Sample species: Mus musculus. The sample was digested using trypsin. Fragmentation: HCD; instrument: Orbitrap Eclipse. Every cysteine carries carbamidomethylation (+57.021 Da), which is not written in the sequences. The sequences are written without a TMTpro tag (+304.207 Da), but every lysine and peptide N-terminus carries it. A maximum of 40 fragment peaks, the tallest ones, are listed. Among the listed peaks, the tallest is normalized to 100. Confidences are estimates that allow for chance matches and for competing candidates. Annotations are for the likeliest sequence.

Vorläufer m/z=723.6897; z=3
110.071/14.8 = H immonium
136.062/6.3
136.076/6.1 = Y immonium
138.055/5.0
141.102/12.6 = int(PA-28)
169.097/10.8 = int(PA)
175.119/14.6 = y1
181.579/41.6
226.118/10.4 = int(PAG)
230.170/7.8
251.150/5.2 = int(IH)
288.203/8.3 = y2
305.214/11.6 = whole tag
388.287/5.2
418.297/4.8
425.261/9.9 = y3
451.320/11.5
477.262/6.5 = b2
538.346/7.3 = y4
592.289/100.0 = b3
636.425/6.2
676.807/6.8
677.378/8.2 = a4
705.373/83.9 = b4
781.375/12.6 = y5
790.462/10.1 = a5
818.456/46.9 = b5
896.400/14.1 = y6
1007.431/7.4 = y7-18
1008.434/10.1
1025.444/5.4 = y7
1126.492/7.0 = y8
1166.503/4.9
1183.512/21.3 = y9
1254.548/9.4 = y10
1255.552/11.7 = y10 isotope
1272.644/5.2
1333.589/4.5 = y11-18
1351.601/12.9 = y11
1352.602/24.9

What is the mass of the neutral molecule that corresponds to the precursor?
2168.047 Da, i.e. (m/z − 1.00728) × 3.

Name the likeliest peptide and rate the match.
GDDLLPAGTEDY(+79.97)IHIR 0.99

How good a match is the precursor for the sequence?
Error -0.1 ppm vs. calculated m/z 723.6898.

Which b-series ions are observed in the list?
b2, b3, b4 and b5.